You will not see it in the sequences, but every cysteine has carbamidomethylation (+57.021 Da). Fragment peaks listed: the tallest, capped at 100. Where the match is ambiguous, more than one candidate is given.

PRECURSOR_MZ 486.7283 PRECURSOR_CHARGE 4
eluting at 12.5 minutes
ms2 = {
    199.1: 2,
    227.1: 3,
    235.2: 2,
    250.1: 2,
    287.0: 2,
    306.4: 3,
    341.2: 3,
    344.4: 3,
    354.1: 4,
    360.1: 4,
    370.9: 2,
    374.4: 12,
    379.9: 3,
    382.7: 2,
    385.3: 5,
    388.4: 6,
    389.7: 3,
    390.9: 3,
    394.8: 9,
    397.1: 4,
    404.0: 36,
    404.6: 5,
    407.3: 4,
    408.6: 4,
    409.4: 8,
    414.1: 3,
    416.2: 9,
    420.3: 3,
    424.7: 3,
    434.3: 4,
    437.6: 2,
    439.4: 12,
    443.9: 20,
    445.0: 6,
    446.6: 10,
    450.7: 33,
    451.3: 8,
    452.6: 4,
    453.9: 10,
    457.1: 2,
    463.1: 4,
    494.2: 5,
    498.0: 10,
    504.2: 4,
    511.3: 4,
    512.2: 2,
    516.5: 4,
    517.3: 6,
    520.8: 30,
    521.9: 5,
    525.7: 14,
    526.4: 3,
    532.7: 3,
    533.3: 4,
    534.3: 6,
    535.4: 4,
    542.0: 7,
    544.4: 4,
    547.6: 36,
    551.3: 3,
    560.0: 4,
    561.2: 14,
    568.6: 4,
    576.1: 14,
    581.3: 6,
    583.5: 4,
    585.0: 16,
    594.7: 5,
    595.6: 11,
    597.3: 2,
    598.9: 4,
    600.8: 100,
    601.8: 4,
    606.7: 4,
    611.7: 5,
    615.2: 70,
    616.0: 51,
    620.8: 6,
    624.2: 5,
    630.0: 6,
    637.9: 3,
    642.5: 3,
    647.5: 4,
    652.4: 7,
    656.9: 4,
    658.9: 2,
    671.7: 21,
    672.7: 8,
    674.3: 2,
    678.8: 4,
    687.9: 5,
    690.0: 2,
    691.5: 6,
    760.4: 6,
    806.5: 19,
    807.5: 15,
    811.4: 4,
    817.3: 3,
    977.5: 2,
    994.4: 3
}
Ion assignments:
m/z 374.4: y3
m/z 652.4: y5
m/z 806.5: y7
m/z 404.0: y7++
m/z 439.4: y8++
m/z 520.8: y9++
m/z 585.0: y10++
m/z 547.6: y14+++
m/z 600.8: y15+++
m/z 576.1: y10-H2O++
m/z 416.2: b4-H2O
m/z 443.9: b8-H2O++
m/z 525.7: b9-NH3++ or b9-H2O++
Top hit: GSCERDAQYAPGYDKVK
Estimated probability: 99%
Modifications: only the fixed ones | Chemical formula: C82H126N24O29S | Matched intensity: 37% | Backbone bonds with an ion: 8 of 16 | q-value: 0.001 | Protein: Complement factor B (CFB, P00751) | Location: 654-670 | Protein's organism: Homo sapiens | Measured neutral mass: 1942.884 Da | Stretches of unproven order: G1-S2, E4-A7, P11-G12, Y13-D14, K15-K17

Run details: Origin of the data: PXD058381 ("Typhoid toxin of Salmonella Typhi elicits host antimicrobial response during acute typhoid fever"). Sample: Homo sapiens. Conditions of this sample: material: blood plasma, immunodepleted of 14 abundant proteins. The digesting enzyme was trypsin. Fragment spectra were generated by CID and measured on LTQ Orbitrap Elite. Expect fragment mass errors of up to 0.5 m/z.